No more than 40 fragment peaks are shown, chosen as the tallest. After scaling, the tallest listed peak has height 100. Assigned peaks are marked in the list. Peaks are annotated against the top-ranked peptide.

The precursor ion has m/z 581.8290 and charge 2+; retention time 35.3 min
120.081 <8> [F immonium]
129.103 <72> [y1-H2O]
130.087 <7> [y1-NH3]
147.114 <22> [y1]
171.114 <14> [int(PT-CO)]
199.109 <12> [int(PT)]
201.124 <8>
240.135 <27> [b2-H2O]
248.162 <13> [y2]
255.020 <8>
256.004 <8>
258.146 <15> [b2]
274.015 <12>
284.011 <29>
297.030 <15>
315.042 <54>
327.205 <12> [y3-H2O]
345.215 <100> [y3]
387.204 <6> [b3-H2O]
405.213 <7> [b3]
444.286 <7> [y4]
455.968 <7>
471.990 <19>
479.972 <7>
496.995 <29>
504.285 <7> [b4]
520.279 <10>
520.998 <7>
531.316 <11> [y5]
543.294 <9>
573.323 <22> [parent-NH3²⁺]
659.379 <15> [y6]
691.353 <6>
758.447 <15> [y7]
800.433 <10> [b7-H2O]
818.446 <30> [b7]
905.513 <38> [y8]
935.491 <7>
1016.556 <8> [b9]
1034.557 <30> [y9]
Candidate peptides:
1. KEFVQSVPTK (confident, 99%)
Modified residues: none; Chemical formula: C53H87N13O16; Calculated mass: 1161.6394 Da; Error: +3.5 ppm; Intensity explained: 69%; Bond coverage: 9 of 9; Residues the ladder does not order: none

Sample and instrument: The sample under study is from Homo sapiens. Which fragmentation method? HCD.